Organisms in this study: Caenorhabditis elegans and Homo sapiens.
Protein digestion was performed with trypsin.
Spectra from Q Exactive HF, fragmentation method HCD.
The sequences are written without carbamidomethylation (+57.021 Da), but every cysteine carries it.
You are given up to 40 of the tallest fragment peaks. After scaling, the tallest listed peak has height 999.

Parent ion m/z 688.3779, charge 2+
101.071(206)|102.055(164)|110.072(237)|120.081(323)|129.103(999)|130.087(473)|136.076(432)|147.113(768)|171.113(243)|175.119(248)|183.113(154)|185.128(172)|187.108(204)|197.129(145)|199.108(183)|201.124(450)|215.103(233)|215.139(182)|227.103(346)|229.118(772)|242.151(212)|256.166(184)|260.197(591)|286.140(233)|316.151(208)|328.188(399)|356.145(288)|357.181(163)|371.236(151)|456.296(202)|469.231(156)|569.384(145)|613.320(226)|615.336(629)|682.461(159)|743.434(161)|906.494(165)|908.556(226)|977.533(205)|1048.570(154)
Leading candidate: no peptide assigned